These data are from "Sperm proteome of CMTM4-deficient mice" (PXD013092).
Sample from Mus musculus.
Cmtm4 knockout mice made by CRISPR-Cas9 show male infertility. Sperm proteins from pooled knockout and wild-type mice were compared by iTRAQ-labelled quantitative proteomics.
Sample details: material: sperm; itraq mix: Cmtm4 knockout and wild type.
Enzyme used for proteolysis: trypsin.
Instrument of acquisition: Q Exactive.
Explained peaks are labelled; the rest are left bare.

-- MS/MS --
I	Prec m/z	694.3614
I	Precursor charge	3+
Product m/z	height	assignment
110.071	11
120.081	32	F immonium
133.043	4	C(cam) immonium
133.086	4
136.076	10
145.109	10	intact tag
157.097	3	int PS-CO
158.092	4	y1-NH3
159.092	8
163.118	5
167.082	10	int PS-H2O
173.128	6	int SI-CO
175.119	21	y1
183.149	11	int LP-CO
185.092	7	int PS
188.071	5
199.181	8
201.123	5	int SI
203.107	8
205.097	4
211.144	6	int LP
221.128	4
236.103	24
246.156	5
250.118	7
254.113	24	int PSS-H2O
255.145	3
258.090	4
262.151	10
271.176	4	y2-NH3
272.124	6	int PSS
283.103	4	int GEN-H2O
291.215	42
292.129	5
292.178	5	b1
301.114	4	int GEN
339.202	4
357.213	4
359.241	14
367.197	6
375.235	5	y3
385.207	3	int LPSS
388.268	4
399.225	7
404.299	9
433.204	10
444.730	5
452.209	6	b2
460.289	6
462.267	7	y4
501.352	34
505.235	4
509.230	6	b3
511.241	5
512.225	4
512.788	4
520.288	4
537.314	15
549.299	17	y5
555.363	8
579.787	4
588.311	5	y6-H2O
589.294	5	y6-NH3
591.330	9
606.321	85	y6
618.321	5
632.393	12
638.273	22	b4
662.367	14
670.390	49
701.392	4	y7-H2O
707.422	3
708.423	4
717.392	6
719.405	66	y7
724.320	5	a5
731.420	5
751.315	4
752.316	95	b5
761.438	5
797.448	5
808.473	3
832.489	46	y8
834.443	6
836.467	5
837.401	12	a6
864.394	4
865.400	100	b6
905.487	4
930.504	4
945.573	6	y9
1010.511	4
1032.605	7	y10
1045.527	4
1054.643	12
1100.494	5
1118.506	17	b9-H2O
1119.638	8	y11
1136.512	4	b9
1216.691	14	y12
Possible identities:
* (itraq4)-FC(cam)GENLPSSILIGSSSIR [near certain, 99%]
PTMs: an iTRAQ 4-plex tag on the N-terminus and carbamidomethylation on C2 | Formula: C87[13C]3H149N24[15N]O29S | Monoisotopic mass: 2080.0745 Da | Precursor error: -5.8 ppm | Matched intensity: 59% | Backbone bonds with an ion: 16 of 17 | From protein: Ovochymase-2 (Ovch2, Q7M761) | Protein positions: 383-400 | Precursor neutral mass: 2080.062 Da | Order not fixed by the main ion series: S16-I17